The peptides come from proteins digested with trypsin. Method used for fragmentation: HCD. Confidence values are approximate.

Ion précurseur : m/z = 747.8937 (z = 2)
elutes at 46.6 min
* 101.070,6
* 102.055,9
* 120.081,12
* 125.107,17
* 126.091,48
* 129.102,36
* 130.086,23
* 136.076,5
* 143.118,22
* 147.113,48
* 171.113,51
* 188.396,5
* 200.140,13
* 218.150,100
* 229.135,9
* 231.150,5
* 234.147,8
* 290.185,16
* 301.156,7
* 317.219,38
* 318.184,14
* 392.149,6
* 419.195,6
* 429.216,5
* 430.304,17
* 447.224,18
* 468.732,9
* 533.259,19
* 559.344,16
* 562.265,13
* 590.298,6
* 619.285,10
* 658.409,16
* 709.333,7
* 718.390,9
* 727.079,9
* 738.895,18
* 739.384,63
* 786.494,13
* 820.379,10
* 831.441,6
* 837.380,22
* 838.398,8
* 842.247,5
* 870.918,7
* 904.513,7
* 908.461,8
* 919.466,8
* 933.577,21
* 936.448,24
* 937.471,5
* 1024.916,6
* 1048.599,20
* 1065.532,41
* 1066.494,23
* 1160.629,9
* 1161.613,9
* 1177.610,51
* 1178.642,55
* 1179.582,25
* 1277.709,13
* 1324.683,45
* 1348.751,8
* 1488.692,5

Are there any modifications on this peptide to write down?
Yes, the peptide carries acetylation on the N-terminus.

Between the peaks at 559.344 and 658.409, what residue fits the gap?
Here the gap is 99.065, a match for valine (V) with its residue mass of 99.068.

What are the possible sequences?
[Acetyl]-KFEDFQVELVAK
Match confidence: 0.99

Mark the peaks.
y1 147.113; y2 218.150; y3 317.219; y4 430.304; y5 559.344; y6 658.409; y10 1177.610; y11 1324.683; b1 171.113; b2 318.184; b3 447.224; b6 837.380; b6++ 419.195; b7 936.448; b7++ 468.732; y1-H2O 129.102; y1-NH3 130.086; y2-H2O 200.140; b2-NH3 301.156; b3-H2O 429.216; a1 143.118; a2 290.185; prec-H2O++ 738.895; prec-NH3++ 739.384; internal-FED 392.149; Q immonium 101.070; E immonium 102.055; F immonium 120.081

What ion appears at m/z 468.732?
The annotation at m/z 468.732 is b7++, which stands for the first 7 residues (KFEDFQV), charge 2+.

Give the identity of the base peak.
Peak at m/z 218.150, assigned y2: the last 2 residues (AK), charge 1+.